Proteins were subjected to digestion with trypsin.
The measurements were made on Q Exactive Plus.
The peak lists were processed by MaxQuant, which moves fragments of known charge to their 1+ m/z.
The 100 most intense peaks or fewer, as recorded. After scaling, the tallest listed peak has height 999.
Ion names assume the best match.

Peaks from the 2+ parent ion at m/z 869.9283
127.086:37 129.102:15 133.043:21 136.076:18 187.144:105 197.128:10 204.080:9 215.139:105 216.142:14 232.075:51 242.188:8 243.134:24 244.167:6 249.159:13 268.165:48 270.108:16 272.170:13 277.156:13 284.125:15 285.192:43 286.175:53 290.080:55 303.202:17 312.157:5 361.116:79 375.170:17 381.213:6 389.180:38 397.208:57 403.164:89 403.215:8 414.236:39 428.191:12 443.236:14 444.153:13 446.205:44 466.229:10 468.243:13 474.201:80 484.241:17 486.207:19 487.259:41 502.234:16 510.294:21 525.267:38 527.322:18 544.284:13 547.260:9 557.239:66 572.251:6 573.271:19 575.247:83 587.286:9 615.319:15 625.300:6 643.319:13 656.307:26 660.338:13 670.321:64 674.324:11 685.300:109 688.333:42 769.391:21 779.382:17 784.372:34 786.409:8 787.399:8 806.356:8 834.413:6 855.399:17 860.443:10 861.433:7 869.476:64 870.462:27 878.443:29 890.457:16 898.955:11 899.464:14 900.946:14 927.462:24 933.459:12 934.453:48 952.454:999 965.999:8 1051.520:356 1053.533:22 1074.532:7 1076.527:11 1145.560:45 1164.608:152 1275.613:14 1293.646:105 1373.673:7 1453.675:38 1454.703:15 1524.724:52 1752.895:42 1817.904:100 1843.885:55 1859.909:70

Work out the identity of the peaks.
y3 +SFK (381.213), y4 +S (468.243), y5 +G (525.267), y6 +C[Carbamidomethyl] (685.300), y7 +V (784.372), y8 +A (855.399), y9 +P (952.454), y10 +V (1051.520), y11 +I (1164.608), y12 +E (1293.646), y13 +C[Carbamidomethyl] (1453.675), y14 +A (1524.724), b2 +TL (215.139), b3 +A (286.175), b4 +C[Carbamidomethyl] (446.205), b5 +E (575.247), b6 +I (688.333), b7 +V (787.399), y1-18 (129.102), y2-17 (277.156), y9-18 (934.453), b2-18 (197.128), b3-18 (268.165), b4-18 (428.191), b5-18 (557.239), b6-18 (670.321), b7-18 (769.391), a2 (187.144), a6 (660.338), internal-AC[Carbamidomethyl]-28 (204.080), internal-AC[Carbamidomethyl] (232.075), internal-EI (243.134), internal-C[Carbamidomethyl]E (290.080), internal-AC[Carbamidomethyl]E (361.116), internal-C[Carbamidomethyl]EI (403.164), internal-LAC[Carbamidomethyl]E (474.201), internal-C[Carbamidomethyl]EIV (502.234), internal-PAVC[Carbamidomethyl]GS (572.251), imm C(cam) (133.043), b2 13C (216.142)

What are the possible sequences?
TLAC[Carbamidomethyl]EIVPAVC[Carbamidomethyl]GSSFK
Chance of being right: 99%

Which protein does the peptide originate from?
Elongation factor G 1 (fusA, Q9HWD2), residues 256 to 271.

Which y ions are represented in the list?
y3, y4, y5, y6, y7, y8, y9, y10, y11, y12, y13 and y14.